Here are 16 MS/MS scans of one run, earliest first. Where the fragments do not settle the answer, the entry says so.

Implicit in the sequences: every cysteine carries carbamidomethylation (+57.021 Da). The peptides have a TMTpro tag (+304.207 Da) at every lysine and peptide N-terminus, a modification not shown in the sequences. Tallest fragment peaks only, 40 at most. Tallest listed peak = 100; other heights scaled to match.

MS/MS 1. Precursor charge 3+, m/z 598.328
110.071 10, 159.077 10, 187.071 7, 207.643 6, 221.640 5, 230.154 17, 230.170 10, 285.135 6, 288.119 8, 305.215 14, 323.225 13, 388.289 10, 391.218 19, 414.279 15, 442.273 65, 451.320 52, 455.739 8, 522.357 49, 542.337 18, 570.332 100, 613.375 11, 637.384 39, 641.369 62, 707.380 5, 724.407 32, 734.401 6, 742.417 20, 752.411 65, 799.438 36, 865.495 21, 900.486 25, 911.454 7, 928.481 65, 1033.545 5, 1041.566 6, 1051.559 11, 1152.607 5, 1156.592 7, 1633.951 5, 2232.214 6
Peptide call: HQATGELDDAK (0.99)
Elemental formula: C64[13C]14H127N17[15N]4O26 | Matched intensity: 91% | Backbone bonds with an ion: 10 of 10 | Source protein: von Willebrand factor A domain-containing protein 8 (Vwa8, A0A0G2K3W1)
Fragment matches: 451.320 -> y1, 522.357 -> y2, 637.384 -> y3, 752.411 -> y4, 865.495 -> y5, 1051.559 -> y7, 1152.607 -> y8, 442.273 -> b1, 221.640 -> b1²⁺, 570.332 -> b2, 641.369 -> b3, 742.417 -> b4, 799.438 -> b5, 928.481 -> b6, 1041.566 -> b7, 1156.592 -> b8, 734.401 -> y4-H2O, 1033.545 -> y7-H2O, 724.407 -> b4-H2O, 391.218 -> b5-H2O²⁺, 911.454 -> b6-NH3, 455.739 -> b6-H2O²⁺, 414.279 -> a1, 542.337 -> a2, 613.375 -> a3, 900.486 -> a6, 159.077 -> int(TG), 187.071 -> int(GE), 288.119 -> int(TGE), 110.071 -> imm H, 305.215 -> whole tag

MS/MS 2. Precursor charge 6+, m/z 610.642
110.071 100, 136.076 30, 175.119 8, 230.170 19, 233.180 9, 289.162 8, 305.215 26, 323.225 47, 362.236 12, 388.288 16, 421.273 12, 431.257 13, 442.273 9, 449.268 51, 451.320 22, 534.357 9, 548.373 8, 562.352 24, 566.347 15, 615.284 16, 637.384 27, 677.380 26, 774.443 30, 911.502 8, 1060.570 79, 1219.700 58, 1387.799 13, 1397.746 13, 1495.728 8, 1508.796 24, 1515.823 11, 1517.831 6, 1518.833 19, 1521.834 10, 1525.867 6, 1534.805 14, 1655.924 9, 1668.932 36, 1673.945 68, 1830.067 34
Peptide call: GSLDSDNDDEKDPQHSLNATHHADK (0.90)
Elemental formula: C134[13C]21H243N39[15N]6O56 | Matched intensity: 42% | Backbone bonds with an ion: 11 of 24
Fragment matches: 451.320 -> y1, 566.347 -> y2, 637.384 -> y3, 774.443 -> y4, 911.502 -> y5, 1397.746 -> y10, 1534.805 -> y11, 362.236 -> b1, 449.268 -> b2, 562.352 -> b3, 677.380 -> b4, 431.257 -> b2-H2O, 421.273 -> a2, 534.357 -> a3, 110.071 -> imm H, 305.215 -> whole tag

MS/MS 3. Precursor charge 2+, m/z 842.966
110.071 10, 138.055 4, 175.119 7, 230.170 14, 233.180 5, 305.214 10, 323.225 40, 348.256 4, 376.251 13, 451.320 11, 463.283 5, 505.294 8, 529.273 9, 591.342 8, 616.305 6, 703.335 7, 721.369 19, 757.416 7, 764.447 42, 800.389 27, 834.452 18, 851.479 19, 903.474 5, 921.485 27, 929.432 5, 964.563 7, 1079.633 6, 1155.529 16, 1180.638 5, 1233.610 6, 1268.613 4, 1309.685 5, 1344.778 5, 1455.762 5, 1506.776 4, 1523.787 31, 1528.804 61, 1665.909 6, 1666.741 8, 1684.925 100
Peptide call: AESELSPSEK (0.99)
Elemental formula: C60[13C]14H123N13[15N]4O26 | Matched intensity: 49% | Backbone bonds with an ion: 6 of 9 | Source protein: Short transient receptor potential channel 4 (Trpc4, O35119)
Fragment matches: 451.320 -> y1, 764.447 -> y4, 851.479 -> y5, 964.563 -> y6, 1180.638 -> y8, 1309.685 -> y9, 376.251 -> b1, 505.294 -> b2, 721.369 -> b4, 834.452 -> b5, 921.485 -> b6, 903.474 -> b6-H2O, 348.256 -> a1, 1684.925 -> p, 305.214 -> whole tag

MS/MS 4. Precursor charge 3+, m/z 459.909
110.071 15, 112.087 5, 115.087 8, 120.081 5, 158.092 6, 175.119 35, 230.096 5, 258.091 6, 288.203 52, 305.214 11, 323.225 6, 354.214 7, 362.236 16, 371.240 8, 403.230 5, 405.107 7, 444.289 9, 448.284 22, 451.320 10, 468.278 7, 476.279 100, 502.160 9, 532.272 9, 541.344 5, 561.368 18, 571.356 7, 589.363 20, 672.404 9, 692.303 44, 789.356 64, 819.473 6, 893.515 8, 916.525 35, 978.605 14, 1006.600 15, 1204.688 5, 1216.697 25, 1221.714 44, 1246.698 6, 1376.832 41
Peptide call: GNLPCEDLR (0.99)
Elemental formula: C51[13C]7H97N15[15N]2O19S | Matched intensity: 61% | Backbone bonds with an ion: 8 of 8 | Source protein: Connector enhancer of kinase suppressor of ras 2 (Cnksr2, Q9Z1T4)
Fragment matches: 175.119 -> y1, 288.203 -> y2, 403.230 -> y3, 532.272 -> y4, 692.303 -> y5, 789.356 -> y6, 362.236 -> b1, 476.279 -> b2, 589.363 -> b3, 158.092 -> y1-NH3, 571.356 -> b3-H2O, 448.284 -> a2, 561.368 -> a3, 230.096 -> int(PC-CO), 258.091 -> int(PC), 405.107 -> int(CED), 502.160 -> int(PCED), 112.087 -> imm R-NH3, 305.214 -> whole tag
Looks chimeric with: RPFTSIPVR (3+), giving 371.240 -> y3, 672.404 -> y6, 819.473 -> y7, 893.515 -> b5, 916.525 -> y8, 1006.600 -> b6

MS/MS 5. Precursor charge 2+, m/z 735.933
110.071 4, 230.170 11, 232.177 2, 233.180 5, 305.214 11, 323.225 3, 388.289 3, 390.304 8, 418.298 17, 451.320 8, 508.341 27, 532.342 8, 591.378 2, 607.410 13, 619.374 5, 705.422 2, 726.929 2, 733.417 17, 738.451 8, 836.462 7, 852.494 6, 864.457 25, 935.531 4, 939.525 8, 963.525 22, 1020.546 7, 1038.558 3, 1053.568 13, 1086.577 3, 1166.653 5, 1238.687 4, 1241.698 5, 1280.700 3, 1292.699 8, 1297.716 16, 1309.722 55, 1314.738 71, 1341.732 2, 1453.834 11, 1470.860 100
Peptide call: LNSNMVGK (0.99)
Elemental formula: C51[13C]14H113N13[15N]4O18S | Matched intensity: 60% | Backbone bonds with an ion: 7 of 7
Fragment matches: 451.320 -> y1, 508.341 -> y2, 607.410 -> y3, 738.451 -> y4, 852.494 -> y5, 939.525 -> y6, 1053.568 -> y7, 418.298 -> b1, 532.342 -> b2, 619.374 -> b3, 733.417 -> b4, 864.457 -> b5, 963.525 -> b6, 1020.546 -> b7, 390.304 -> a1, 591.378 -> a3, 705.422 -> a4, 836.462 -> a5, 935.531 -> a6, 726.929 -> p-H2O²⁺, 1470.860 -> p, 305.214 -> whole tag

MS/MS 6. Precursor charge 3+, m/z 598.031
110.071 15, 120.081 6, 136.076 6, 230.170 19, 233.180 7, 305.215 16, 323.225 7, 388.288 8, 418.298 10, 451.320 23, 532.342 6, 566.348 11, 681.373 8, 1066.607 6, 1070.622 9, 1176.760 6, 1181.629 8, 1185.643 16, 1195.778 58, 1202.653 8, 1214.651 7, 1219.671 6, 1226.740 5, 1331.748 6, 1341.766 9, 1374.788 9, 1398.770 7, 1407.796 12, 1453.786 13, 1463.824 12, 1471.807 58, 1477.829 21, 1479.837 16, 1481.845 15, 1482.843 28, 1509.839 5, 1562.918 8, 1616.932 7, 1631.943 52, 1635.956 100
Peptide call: LNFKDDK (0.90)
Elemental formula: C63[13C]21H137N13[15N]6O22 | Matched intensity: 16% | Backbone bonds with an ion: 5 of 6
Fragment matches: 451.320 -> y1, 566.348 -> y2, 681.373 -> y3, 1374.788 -> y6, 418.298 -> b1, 532.342 -> b2, 1226.740 -> b5, 1341.766 -> b6, 120.081 -> imm F, 305.215 -> whole tag

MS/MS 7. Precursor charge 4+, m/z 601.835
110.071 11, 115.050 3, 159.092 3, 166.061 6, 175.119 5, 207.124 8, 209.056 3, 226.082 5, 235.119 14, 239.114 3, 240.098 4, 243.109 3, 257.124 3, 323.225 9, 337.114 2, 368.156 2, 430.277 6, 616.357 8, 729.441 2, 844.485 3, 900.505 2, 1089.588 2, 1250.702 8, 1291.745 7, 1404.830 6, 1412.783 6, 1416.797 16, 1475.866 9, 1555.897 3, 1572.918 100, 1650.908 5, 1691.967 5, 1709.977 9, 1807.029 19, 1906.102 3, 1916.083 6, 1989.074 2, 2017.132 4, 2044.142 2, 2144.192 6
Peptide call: NQQQVPHPAISGNIWAALR (0.90)
Elemental formula: C101[13C]7H171N31[15N]2O29 | Matched intensity: 14% | Backbone bonds with an ion: 5 of 18 | Source protein: PEX5-related protein (Pex5l, Q925N3)
Fragment matches: 175.119 -> y1, 430.277 -> y4, 616.357 -> y5, 729.441 -> y6, 900.505 -> y8, 1250.702 -> y12-H2O, 110.071 -> imm H, 159.092 -> imm W

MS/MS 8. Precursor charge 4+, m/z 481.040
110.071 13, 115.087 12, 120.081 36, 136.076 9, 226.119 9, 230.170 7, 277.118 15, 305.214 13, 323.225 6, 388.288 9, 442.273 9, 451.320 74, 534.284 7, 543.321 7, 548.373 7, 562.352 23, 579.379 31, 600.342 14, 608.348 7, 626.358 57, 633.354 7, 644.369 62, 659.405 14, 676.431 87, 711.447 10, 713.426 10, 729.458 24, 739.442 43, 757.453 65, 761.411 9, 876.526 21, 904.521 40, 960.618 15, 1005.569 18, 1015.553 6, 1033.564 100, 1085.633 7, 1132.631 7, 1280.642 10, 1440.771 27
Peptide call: HTTIFEVLPQK (0.99)
Elemental formula: C77[13C]14H147N17[15N]4O23 | Matched intensity: 82% | Backbone bonds with an ion: 10 of 10
Fragment matches: 451.320 -> y1, 579.379 -> y2, 676.431 -> y3, 442.273 -> b1, 543.321 -> b2, 644.369 -> b3, 757.453 -> b4, 904.521 -> b5, 1033.564 -> b6, 1132.631 -> b7, 562.352 -> y2-NH3, 659.405 -> y3-NH3, 626.358 -> b3-H2O, 739.442 -> b4-H2O, 1015.553 -> b6-H2O, 729.458 -> a4, 876.526 -> a5, 1005.569 -> a6, 226.119 -> int(PQ), 277.118 -> int(FE), 110.071 -> imm H, 120.081 -> imm F, 305.214 -> whole tag

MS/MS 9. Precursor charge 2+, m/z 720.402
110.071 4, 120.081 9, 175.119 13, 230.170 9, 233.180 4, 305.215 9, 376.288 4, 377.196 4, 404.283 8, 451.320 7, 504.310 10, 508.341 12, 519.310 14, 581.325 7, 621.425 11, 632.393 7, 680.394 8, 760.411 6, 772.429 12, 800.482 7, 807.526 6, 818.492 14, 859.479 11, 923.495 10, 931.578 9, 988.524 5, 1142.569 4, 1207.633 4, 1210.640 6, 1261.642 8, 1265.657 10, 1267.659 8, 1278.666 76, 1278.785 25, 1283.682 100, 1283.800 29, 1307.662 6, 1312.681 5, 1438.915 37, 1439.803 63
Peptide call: FEVWGLQTR (0.90)
Elemental formula: C61[13C]7H103N15[15N]2O17 | Matched intensity: 23% | Backbone bonds with an ion: 5 of 8
Fragment matches: 175.119 -> y1, 760.411 -> y6, 859.479 -> y7, 988.524 -> y8, 581.325 -> b2, 680.394 -> b3, 923.495 -> b5, 1439.803 -> p, 120.081 -> imm F, 305.215 -> whole tag

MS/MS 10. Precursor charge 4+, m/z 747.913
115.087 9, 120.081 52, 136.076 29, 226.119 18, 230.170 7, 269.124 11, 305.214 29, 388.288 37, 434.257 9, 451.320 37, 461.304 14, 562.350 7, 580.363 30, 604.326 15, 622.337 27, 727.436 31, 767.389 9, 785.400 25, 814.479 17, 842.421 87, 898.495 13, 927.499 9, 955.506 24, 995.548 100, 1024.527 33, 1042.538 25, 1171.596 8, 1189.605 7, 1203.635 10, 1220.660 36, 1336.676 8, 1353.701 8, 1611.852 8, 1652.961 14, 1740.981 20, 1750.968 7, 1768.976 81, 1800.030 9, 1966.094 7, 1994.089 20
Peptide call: ETSYGLSFFKPQPGNFEK (0.99)
Elemental formula: C121[13C]21H213N25[15N]6O38 | Matched intensity: 90% | Backbone bonds with an ion: 14 of 17 | Source protein: Sorting and assembly machinery component 50 homolog (Samm50, Q6AXV4)
Fragment matches: 451.320 -> y1, 580.363 -> y2, 727.436 -> y3, 898.495 -> y5, 995.548 -> y6, 1220.660 -> y8, 1652.961 -> y9, 1800.030 -> y10, 434.257 -> b1, 622.337 -> b3, 785.400 -> b4, 842.421 -> b5, 955.506 -> b6, 1042.538 -> b7, 1189.605 -> b8, 1336.676 -> b9, 1768.976 -> b10, 1994.089 -> b12, 562.350 -> y2-H2O, 1203.635 -> y8-NH3, 604.326 -> b3-H2O, 767.389 -> b4-H2O, 1024.527 -> b7-H2O, 1171.596 -> b8-H2O, 1750.968 -> b10-H2O, 1740.981 -> a10, 1966.094 -> a12, 226.119 -> int(PQ), 269.124 -> int(PGN), 814.479 -> int(SFFK), 120.081 -> imm F, 136.076 -> imm Y, 305.214 -> whole tag

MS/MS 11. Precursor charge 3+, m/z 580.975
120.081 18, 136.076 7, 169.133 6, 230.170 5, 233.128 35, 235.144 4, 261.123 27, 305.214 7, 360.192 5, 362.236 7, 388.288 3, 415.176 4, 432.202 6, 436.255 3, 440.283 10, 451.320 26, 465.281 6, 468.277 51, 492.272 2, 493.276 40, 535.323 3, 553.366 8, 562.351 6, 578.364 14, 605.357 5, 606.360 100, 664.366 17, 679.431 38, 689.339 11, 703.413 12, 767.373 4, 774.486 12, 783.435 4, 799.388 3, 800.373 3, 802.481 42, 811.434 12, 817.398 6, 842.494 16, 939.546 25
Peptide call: MVEFLQGTVPCR (0.90)
Elemental formula: C70[13C]7H126N18[15N]2O21S2 | Matched intensity: 16% | Backbone bonds with an ion: 7 of 11 | Source protein: 60S ribosomal export protein NMD3 (Nmd3, F6PUQ7)
Fragment matches: 432.202 -> y3, 689.339 -> y6, 817.398 -> y7, 436.255 -> b1, 535.323 -> b2, 664.366 -> b3, 811.434 -> b4, 415.176 -> y3-NH3, 799.388 -> y7-H2O, 800.373 -> y7-NH3, 783.435 -> a4, 120.081 -> imm F, 305.214 -> whole tag

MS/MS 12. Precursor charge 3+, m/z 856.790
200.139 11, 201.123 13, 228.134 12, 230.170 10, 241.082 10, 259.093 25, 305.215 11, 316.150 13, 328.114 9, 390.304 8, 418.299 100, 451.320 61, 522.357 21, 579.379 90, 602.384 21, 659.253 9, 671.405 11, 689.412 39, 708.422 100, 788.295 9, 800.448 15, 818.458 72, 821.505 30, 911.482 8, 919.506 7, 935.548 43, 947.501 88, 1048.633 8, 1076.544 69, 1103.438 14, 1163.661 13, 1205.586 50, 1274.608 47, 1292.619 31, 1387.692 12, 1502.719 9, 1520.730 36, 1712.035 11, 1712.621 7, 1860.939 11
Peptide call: LPSSEEEESLDINIEGAK (0.99)
Elemental formula: C98[13C]14H184N22[15N]4O41 | Matched intensity: 94% | Backbone bonds with an ion: 16 of 17
Fragment matches: 451.320 -> y1, 522.357 -> y2, 579.379 -> y3, 708.422 -> y4, 821.505 -> y5, 935.548 -> y6, 1048.633 -> y7, 1163.661 -> y8, 418.299 -> b1, 602.384 -> b3, 689.412 -> b4, 818.458 -> b5, 947.501 -> b6, 1076.544 -> b7, 1205.586 -> b8, 1292.619 -> b9, 1520.730 -> b11, 1860.939 -> b14, 671.405 -> b4-H2O, 800.448 -> b5-H2O, 1274.608 -> b9-H2O, 1387.692 -> b10-H2O, 1502.719 -> b11-H2O, 390.304 -> a1, 919.506 -> a6, 200.139 -> int(IN-CO), 201.123 -> int(SL), 228.134 -> int(IN), 241.082 -> int(EE-H2O), 259.093 -> int(EE), 316.150 -> int(SLD), 659.253 -> int(PSSEEE), 305.215 -> whole tag

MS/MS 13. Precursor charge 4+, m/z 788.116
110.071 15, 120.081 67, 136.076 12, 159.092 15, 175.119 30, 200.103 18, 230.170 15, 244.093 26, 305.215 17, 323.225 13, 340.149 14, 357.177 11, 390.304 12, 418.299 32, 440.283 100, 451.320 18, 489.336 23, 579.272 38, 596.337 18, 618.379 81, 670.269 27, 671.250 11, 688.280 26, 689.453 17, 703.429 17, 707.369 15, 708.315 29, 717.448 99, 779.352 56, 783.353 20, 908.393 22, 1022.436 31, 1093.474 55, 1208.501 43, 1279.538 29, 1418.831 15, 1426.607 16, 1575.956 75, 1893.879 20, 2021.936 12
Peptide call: QDLEDSLQAQQYFADANEAESWMR (0.90)
Elemental formula: C129[13C]7H202N34[15N]2O48S | Matched intensity: 38% | Backbone bonds with an ion: 10 of 23
Fragment matches: 175.119 -> y1, 579.272 -> y4, 708.315 -> y5, 779.352 -> y6, 908.393 -> y7, 1022.436 -> y8, 1093.474 -> y9, 1208.501 -> y10, 1279.538 -> y11, 1426.607 -> y12, 120.081 -> imm F, 136.076 -> imm Y, 159.092 -> imm W, 305.215 -> whole tag

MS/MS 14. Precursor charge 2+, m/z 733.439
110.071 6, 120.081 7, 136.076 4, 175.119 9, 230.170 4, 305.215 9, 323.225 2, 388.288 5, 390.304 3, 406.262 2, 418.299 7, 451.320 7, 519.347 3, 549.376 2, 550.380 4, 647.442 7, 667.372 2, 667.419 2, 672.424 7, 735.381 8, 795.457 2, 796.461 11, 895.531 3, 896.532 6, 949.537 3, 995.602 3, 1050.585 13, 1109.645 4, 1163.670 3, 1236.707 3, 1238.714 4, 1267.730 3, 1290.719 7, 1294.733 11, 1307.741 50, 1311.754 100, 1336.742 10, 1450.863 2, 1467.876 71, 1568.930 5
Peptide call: LTFEVVNLAR (0.90)
Elemental formula: C61[13C]7H113N15[15N]2O18 | Matched intensity: 9% | Backbone bonds with an ion: 4 of 9 | Source protein: Inositol 1,4,5-trisphosphate-gated calcium channel ITPR1 (Itpr1, P29994)
Fragment matches: 175.119 -> y1, 418.299 -> b1, 519.347 -> b2, 795.457 -> b4, 390.304 -> a1, 120.081 -> imm F, 305.215 -> whole tag

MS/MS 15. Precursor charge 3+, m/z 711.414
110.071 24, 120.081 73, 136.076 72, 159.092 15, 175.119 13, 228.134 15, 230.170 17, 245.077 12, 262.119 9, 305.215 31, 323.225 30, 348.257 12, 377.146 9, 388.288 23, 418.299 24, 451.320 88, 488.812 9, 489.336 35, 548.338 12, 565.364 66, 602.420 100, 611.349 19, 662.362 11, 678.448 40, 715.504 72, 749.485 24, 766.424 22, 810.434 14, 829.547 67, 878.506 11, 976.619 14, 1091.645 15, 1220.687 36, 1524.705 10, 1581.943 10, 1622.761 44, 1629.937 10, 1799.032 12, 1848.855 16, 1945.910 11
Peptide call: IAILNFDEYALNK (0.99)
Elemental formula: C87[13C]14H160N18[15N]4O27 | Matched intensity: 71% | Backbone bonds with an ion: 12 of 12
Fragment matches: 451.320 -> y1, 565.364 -> y2, 678.448 -> y3, 749.485 -> y4, 418.299 -> b1, 489.336 -> b2, 602.420 -> b3, 715.504 -> b4, 829.547 -> b5, 976.619 -> b6, 1091.645 -> b7, 1220.687 -> b8, 548.338 -> y2-NH3, 228.134 -> int(LN), 245.077 -> int(DE), 262.119 -> int(NF), 377.146 -> int(NFD), 120.081 -> imm F, 136.076 -> imm Y, 305.215 -> whole tag

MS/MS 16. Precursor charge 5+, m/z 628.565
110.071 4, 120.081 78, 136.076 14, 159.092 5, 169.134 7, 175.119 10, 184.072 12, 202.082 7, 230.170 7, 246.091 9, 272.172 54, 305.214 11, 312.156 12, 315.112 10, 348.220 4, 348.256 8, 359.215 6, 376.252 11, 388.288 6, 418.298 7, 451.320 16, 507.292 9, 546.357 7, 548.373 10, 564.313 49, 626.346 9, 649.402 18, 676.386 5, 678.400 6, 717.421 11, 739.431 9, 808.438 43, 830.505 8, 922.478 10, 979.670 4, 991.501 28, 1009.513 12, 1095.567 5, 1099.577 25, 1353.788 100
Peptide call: GYTLLSEGIDEMVGIIYKPK (0.60)
Fragment matches: 451.320 -> y1, 548.373 -> y2, 626.346 -> b3, 739.431 -> b4, 507.292 -> b2-H2O, 136.076 -> imm Y, 305.214 -> whole tag

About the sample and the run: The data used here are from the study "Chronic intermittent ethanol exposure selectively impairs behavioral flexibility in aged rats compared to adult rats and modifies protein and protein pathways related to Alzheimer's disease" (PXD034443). Sample organism: Rattus norvegicus. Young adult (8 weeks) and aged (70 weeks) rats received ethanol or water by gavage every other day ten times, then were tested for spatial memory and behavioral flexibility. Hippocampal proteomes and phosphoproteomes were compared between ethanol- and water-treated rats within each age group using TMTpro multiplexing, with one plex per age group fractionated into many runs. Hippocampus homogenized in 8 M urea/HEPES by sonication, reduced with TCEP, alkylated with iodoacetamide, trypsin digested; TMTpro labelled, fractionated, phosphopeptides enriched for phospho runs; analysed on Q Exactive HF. Sample conditions: material: hippocampus; time: young adult (8 weeks old at start); tmt mix: ethanol gavage and water gavage rats; fraction: 14. The sample was digested using trypsin. Analysis was carried out on Q Exactive HF.